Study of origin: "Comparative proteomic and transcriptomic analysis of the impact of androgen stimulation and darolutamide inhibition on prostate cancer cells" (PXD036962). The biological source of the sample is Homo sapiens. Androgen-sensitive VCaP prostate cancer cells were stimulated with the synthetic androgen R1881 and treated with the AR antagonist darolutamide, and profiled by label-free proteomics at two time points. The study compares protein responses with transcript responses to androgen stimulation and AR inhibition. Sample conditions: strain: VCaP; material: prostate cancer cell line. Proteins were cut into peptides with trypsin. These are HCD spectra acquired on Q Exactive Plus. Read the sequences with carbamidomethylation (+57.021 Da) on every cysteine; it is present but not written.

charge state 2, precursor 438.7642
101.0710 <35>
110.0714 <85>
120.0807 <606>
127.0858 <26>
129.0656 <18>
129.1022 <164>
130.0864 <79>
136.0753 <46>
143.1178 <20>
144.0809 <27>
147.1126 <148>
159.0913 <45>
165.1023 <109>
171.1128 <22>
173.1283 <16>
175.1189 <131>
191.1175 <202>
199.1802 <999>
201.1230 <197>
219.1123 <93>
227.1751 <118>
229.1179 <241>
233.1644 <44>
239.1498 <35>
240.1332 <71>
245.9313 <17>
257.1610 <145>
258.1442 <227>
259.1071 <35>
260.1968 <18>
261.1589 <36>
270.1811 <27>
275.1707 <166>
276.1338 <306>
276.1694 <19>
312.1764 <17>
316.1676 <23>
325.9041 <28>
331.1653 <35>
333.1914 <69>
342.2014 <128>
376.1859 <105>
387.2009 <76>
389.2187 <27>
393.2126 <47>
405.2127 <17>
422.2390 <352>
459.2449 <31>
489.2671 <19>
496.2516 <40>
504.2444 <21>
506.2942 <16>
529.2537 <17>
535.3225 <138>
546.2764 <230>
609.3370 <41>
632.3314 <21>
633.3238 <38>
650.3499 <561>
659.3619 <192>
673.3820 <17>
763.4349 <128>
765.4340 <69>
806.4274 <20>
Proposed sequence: LIDIFQK (prob. 99%)
Modified residues: none
Monoisotopic mass: 875.5117 Da
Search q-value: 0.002
Observed mass: 875.514 Da
Residues the ladder does not order: none
Explained peaks:
- 199.1802: a2
- 120.0807: imm F
- 650.3499: y5
- 422.2390: y3
- 276.1338: int. FQ
- 229.1179: int. ID
- 258.1442: y2-NH3
- 201.1230: int. ID-CO
- 275.1707: y2
- 129.1022: y1-H2O
- 147.1126: y1
- 257.1610: y2-H2O
- 535.3225: y4
- 763.4349: y6
- 342.2014: b3
- 227.1751: b2
- 376.1859: int. DIF
- 130.0864: y1-NH3
- 233.1644: int. IF-CO
- 633.3238: y5-NH3
- 261.1589: int. IF
- 101.0710: imm Q
- 389.2187: int. IFQ
- 504.2444: int. DIFQ
- 489.2671: int. IDIF
- 405.2127: y3-NH3